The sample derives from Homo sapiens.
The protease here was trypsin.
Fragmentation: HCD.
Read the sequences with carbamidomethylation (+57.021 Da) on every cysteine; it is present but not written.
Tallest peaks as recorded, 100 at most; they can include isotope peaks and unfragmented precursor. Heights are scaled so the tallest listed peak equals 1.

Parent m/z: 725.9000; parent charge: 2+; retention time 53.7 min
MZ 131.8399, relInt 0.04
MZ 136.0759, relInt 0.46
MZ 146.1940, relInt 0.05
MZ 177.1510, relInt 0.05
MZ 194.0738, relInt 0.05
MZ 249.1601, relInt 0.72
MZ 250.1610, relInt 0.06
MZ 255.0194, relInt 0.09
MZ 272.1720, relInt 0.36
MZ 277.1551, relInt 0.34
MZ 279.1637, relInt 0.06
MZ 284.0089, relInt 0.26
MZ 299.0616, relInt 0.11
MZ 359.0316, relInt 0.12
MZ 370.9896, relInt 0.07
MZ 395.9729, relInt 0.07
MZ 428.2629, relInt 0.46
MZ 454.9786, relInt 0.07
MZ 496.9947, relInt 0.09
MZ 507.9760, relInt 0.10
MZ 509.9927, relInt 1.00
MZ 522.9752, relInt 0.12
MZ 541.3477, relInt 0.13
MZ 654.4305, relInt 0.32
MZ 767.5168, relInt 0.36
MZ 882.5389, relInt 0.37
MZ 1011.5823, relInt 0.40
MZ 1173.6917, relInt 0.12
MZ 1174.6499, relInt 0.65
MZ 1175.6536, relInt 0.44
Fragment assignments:
m/z 136.08: Y immonium
m/z 249.16: a2
m/z 250.16: a2+i
m/z 272.17: y2
m/z 277.16: b2
m/z 428.26: y4
m/z 541.35: y5
m/z 654.43: y6
m/z 767.52: y7
m/z 882.54: y8
m/z 1011.58: y9
m/z 1174.65: y10
m/z 1175.65: y10+i
Peptide: IYYEN[Deamidated]ILLGVPR
Confidence: 0.99
Molecular formula: C69H107N15O19; Theoretical neutral mass: 1449.7868 Da; Matched intensity: 67%; Bonds covered: 8 of 11; Protein: Polycystin-2-like protein 2 (PKD2L2, Q9NZM6); Location: 119-130; Taxon: Homo sapiens; Observed mass: 1449.785 Da